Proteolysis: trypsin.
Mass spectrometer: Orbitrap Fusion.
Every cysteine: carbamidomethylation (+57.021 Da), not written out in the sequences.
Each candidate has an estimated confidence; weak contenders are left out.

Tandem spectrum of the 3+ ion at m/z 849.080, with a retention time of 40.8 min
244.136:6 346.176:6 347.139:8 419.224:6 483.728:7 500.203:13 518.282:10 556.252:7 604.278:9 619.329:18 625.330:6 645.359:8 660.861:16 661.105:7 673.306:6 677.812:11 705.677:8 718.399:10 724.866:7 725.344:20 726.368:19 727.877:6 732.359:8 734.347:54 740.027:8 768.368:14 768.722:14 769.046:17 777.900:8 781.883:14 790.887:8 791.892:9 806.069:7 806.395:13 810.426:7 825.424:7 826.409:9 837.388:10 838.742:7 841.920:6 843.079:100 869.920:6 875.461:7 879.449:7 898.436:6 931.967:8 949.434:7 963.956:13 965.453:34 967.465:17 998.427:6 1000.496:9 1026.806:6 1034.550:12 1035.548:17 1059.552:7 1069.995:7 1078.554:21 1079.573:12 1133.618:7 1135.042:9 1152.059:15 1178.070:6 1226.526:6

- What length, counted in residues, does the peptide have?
  22 residues in total.

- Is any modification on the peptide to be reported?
  Nope.

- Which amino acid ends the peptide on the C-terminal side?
  K, lysine.

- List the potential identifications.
  EISTDHDAEIDKLISQMTLEEK 99%

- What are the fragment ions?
  346.176  internal-MTL
347.139  internal-SQM
518.282  y4
556.252  b10^2
619.329  y5
677.812  b12^2
725.344  b13-H2O^2
732.359  y6-H2O
734.347  b13^2
768.368  y20^3
781.883  b14-H2O^2
790.887  b14^2
806.069  y21^3
843.079  p-H2O^3
898.436  b16^2
931.967  y16^2
963.956  b17^2
965.453  y8
1000.496  y17^2
1078.554  y9
1152.059  y20^2
1226.526  b11